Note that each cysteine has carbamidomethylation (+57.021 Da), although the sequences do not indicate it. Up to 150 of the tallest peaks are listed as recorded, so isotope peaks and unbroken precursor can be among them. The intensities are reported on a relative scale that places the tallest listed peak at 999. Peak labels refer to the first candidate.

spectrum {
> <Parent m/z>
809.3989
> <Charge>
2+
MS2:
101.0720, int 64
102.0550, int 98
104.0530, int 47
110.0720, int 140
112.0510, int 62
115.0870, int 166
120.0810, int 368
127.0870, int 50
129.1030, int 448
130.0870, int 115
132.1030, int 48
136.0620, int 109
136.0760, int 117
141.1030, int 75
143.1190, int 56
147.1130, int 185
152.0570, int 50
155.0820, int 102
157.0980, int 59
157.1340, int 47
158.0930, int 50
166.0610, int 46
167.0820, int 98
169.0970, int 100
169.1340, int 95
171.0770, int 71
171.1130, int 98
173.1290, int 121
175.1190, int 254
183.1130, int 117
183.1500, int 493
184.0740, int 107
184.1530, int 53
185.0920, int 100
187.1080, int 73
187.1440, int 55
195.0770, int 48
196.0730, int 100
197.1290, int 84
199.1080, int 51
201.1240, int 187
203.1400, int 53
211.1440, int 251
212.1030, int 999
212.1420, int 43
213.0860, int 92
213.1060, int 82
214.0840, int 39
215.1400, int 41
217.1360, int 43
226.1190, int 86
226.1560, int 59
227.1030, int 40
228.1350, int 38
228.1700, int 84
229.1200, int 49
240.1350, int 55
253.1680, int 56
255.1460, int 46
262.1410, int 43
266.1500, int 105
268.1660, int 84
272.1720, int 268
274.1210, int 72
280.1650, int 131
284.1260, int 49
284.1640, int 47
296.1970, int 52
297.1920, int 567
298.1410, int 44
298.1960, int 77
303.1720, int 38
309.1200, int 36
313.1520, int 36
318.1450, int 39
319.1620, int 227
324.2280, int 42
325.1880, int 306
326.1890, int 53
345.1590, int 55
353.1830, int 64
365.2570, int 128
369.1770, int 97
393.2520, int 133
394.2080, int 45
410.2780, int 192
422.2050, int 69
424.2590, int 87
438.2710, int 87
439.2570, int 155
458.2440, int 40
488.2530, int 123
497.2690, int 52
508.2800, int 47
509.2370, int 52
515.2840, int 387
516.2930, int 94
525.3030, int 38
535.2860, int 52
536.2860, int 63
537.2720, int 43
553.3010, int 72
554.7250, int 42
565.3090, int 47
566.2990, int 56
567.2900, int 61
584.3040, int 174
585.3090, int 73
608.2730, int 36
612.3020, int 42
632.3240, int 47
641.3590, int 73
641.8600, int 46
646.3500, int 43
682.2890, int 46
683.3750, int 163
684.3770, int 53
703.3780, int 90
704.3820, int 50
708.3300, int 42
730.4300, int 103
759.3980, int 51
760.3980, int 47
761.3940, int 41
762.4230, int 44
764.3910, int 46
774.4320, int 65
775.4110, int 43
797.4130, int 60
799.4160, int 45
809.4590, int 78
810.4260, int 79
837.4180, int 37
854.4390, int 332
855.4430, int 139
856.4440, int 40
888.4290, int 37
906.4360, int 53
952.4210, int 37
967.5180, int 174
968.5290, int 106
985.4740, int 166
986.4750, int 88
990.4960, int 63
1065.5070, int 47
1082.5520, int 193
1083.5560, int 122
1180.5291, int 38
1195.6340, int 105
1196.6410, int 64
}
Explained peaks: 147.1130: y1 +K, 262.1410: y2 +D, 319.1620: y3 +G, 515.2840: y5 +PV, 682.2890: y6 +S[+79.9663], 952.4210: y9 +GNV, 1065.5070: y10 +L, 1180.5291: y11 +D, 212.1030: b3 +GGP, 325.1880: b4 +L, 438.2710: b5 +L, 553.3010: b6 +D, 129.1030: y1-H2O, 130.0870: y1-NH3, 497.2690: y5-H2O, 584.3040: y6-H3PO4, 683.3750: y7-H3PO4, 797.4130: y8-H3PO4, 854.4390: y9-H3PO4, 967.5180: y10-H3PO4, 1082.5520: y11-H3PO4, 1195.6340: y12-H3PO4, 535.2860: b6-H2O, 297.1920: a4, 410.2780: a5, 525.3030: a6, 268.1660: int(GPL), 324.2280: int(PLL), 369.1770: int(PVGD), 439.2570: int(PLLD), 213.1060: b3 M+1, 298.1960: a4 M+1, 326.1890: b4 M+1, 585.3090: y6-H3PO4 M+1, 684.3770: y7-H3PO4 M+1, 855.4430: y9-H3PO4 M+1, 856.4440: y9-H3PO4 M+2, 968.5290: y10-H3PO4 M+1, 1083.5560: y11-H3PO4 M+1, 1196.6410: y12-H3PO4 M+1
Peptide call: GGPLLDLGNVS[+79.9663]PVGDK (prob. 99%)
Error: +1.3 ppm; Intensity explained: 42%; Bond coverage: 10 of 15; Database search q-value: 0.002; Protein's organism: Neurospora crassa; Measured neutral mass: 1616.783 Da; Cleavage: one end was not made by the enzyme

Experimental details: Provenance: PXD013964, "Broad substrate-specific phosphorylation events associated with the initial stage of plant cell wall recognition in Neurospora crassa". The biological source of the sample is Neurospora crassa. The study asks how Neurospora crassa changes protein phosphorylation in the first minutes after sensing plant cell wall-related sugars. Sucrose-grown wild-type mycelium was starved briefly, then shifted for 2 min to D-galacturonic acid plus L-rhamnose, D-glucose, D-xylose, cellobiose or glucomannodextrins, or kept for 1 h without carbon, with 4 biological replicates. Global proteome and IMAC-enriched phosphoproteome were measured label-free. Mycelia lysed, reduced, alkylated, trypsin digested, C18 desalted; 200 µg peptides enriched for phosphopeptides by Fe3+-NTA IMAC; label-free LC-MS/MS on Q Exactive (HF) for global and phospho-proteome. The proteins had been digested by trypsin.